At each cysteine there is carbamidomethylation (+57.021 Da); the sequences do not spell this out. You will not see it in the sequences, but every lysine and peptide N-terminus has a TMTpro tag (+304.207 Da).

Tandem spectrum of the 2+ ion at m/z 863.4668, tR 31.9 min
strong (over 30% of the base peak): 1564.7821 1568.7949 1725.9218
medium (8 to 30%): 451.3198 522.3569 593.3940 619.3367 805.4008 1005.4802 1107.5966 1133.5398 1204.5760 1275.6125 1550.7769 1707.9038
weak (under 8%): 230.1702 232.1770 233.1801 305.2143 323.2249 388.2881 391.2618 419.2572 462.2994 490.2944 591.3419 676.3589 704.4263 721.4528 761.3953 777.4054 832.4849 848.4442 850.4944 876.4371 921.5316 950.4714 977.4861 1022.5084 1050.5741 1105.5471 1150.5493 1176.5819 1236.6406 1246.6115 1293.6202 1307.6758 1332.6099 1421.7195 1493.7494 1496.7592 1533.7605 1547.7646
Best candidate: NAEGEAEQAAK
P(correct): 0.99
Mods: only the fixed ones
Molecular formula: C60[13C]14H122N16[15N]4O26
Explained intensity: 65%
Neutral mass: 1724.919 Da
Stretches of unproven order: none
Interpreted peaks: [(305.2143, "whole tag"), (391.2618, "a1+"), (419.2572, "b1+"), (451.3198, "y1+"), (462.2994, "a2+"), (490.2944, "b2+"), (522.3569, "y2+"), (591.3419, "a3+"), (593.3940, "y3+"), (619.3367, "b3+"), (676.3589, "b4+"), (704.4263, "y4-NH3+"), (721.4528, "y4+"), (777.4054, "a5+"), (805.4008, "b5+"), (832.4849, "y5-H2O+"), (848.4442, "a6+"), (850.4944, "y5+"), (876.4371, "b6+"), (921.5316, "y6+"), (977.4861, "a7+"), (1005.4802, "b7+"), (1050.5741, "y7+"), (1105.5471, "a8+"), (1107.5966, "y8+"), (1133.5398, "b8+"), (1176.5819, "a9+"), (1204.5760, "b9+"), (1236.6406, "y9+"), (1275.6125, "b10+"), (1307.6758, "y10+"), (1725.9218, "precursor+")]

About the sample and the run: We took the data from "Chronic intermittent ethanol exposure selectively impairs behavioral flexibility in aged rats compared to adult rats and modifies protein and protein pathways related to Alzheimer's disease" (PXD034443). Species sampled: Rattus norvegicus. Sample conditions: material: hippocampus; time: aged (70 weeks old at start); tmt mix: ethanol gavage and water gavage rats; fraction: 12. Enzymatic digestion was performed using trypsin. Mass spectrometer: Q Exactive HF.